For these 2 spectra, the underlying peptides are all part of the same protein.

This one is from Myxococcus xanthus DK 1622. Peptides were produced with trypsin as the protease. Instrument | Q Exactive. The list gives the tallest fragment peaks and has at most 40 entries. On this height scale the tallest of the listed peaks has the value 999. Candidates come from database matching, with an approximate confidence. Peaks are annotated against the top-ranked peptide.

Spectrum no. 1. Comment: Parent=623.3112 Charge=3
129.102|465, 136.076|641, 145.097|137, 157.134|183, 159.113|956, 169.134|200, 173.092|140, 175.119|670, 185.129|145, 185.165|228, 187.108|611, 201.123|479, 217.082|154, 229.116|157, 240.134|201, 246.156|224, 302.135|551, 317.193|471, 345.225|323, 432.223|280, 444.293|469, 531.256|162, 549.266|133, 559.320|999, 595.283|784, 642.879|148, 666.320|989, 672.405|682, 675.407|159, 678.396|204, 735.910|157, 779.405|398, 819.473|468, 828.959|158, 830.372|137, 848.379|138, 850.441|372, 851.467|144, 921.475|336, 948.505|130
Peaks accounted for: 666.32 [y6]; 595.28 [y5]; 175.12 [y1]; 136.08 [immonium Y]; 317.19 [y3]; 779.41 [y7]; 850.44 [y8]; 921.48 [y9]; 432.22 [y4]; 246.16 [y2]; 157.13 [int(AL-CO)]; 531.26 [b6-H2O]; 185.13 [int(AL)]; 173.09 [b2]; 848.38 [b9]; 830.37 [b9-H2O]; 145.10 [a2]; 549.27 [b6]
Potential peptides:
1) ATYGGVPDSVAALAYDAAR (prob. 99%)
Probable second peptide in the scan: SVDISESSNEFLDVVAR, 3+, precursor 622.97. Ions: 187.11 [b2]; 302.14 [b3]; 345.23 [y3]; 444.29 [y4]; 559.32 [y5]; 672.41 [y6]; 819.47 [y7]

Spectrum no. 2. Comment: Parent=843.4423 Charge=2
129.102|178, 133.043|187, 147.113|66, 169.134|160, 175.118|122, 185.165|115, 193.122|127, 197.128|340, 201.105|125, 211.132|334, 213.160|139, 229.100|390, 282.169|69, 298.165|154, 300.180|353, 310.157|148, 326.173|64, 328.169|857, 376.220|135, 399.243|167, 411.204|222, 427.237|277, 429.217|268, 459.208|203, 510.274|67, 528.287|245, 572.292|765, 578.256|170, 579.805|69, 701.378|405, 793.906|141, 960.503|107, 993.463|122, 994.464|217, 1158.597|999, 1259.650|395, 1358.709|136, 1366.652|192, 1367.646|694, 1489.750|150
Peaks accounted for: 1158.60 [y11]; 328.17 [b3]; 701.38 [y6]; 1259.65 [y12]; 229.10 [int(PM)]; 300.18 [a3]; 197.13 [b2]; 427.24 [b4]; 429.22 [int(PMVT)]; 528.29 [b5]; 129.10 [y1-H2O]; 399.24 [a4]; 169.13 [a2]; 1489.75 [y14]; 310.16 [b3-H2O]; 793.91 [y15²⁺]; 1358.71 [y13]; 376.22 [y3]; 201.11 [int(PM-CO)]; 960.50 [y9]; 579.81 [y11²⁺]; 510.27 [b5-H2O]; 147.11 [y1]; 326.17 [int(PEV)]
Potential peptides:
1) VPMVTPTSTAPEVTQK (prob. 99%)

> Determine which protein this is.
Receptor family ligand-binding protein (MXAN_1151, Q1DD62).

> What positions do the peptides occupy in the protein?
VPMVTPTSTAPEVTQK (98-113), ATYGGVPDSVAALAYDAAR (272-290).

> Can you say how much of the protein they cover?
35 of 354 residues covered (10%).